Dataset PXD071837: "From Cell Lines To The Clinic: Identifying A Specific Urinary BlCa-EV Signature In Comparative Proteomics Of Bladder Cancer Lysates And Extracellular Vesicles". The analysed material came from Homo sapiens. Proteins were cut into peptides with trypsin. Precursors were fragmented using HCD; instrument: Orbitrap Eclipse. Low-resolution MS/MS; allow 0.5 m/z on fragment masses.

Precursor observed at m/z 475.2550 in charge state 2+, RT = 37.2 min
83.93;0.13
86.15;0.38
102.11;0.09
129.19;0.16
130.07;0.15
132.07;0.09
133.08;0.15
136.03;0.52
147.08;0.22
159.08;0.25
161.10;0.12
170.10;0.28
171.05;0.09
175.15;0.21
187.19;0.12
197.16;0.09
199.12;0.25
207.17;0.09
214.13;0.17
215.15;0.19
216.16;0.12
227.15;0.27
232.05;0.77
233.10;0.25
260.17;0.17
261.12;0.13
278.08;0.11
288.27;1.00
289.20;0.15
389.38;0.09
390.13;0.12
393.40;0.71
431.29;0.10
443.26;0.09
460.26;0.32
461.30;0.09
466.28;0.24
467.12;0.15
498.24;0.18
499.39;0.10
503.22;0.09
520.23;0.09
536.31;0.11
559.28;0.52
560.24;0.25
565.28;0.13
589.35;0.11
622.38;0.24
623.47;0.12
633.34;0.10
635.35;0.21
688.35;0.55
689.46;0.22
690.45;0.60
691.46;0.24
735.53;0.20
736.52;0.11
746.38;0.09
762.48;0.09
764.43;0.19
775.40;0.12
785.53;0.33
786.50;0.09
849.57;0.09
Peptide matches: {"C[Carbamidomethyl]VTSELLK": "55%"}
Precursor neutral mass: 948.495 Da
Peaks accounted for: [(86.15, "L/I immonium"), (129.19, "y1-H2O"), (133.08, "a1"), (147.08, "y1"), (232.05, "a2"), (260.17, "b2 or y2"), (466.28, "p-H2O++"), (559.28, "b5-H2O"), (560.24, "b5-H2O iso1"), (589.35, "y5"), (690.45, "y6"), (691.46, "y6 iso1")]